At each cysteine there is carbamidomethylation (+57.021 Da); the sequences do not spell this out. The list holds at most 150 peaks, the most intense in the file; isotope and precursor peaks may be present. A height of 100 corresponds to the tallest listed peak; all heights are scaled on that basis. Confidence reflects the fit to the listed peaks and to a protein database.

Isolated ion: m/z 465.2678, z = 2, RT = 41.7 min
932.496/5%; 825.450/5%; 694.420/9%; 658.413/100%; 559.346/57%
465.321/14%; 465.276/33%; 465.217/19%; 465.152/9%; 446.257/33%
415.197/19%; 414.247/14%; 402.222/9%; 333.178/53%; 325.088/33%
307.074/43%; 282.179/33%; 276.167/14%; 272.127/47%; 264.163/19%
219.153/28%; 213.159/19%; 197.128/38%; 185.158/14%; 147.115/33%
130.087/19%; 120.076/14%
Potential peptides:
* DGVVLIGEK - 0.99
Modifications: none | Theoretical neutral mass: 928.5229 Da | Precursor mass error: -2.0 ppm | Explained intensity: 49% | Bond coverage: 5 of 8 | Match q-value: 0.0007 | Protein's organism: Arabidopsis thaliana | Order taken from the database: D1-V3, G7-E8
Identified fragments:
y6	658.41
y5	559.35
y3	333.18
b3	272.13
y1	147.12
y4	446.26
y1-NH3	130.09
int(VL)	213.16

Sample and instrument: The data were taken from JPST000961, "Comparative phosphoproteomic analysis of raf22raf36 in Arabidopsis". Derived from Arabidopsis thaliana. Digestion of the proteins employed trypsin. Note that the instrument was TripleTOF 5600.